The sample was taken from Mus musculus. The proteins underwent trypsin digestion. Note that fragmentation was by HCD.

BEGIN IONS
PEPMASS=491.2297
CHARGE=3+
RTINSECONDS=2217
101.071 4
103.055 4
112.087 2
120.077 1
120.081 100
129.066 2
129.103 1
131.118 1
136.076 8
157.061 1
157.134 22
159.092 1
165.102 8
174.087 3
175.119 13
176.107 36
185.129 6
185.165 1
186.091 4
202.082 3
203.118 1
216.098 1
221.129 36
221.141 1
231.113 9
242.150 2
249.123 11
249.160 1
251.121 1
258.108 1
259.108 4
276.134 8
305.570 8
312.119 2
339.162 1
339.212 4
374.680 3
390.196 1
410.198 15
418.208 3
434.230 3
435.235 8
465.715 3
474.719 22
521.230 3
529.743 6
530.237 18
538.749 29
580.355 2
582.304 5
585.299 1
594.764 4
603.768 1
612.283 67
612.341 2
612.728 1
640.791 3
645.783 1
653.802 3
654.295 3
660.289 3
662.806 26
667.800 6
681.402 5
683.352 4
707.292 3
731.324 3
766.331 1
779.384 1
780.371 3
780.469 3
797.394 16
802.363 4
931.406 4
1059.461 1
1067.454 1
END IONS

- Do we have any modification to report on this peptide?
  The answer is no.

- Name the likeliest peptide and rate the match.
  FTFQEAANECRR
Estimated confidence: 99%

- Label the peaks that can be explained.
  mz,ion
175.119,y1+
434.230,y3+
339.162,y5++
374.680,y6++
410.198,y7++
474.719,y8++
538.749,y9++
612.283,y10++
662.806,y11++
249.123,b2+
660.289,y5-NH3+
731.324,y6-NH3+
802.363,y7-NH3+
931.406,y8-NH3+
465.715,y8-H2O++
1059.461,y9-NH3+
529.743,y9-H2O++
530.237,y9-NH3++
603.768,y10-NH3++
653.802,y11-H2O++
654.295,y11-NH3++
231.113,b2-H2O+
221.129,a2+
258.108,internal QE
276.134,internal FQ
101.071,Q immonium
112.087,R-NH3 immonium
120.081,F immonium

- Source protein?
  Aggrecan core protein (Acan, Q61282), residues 264 to 275.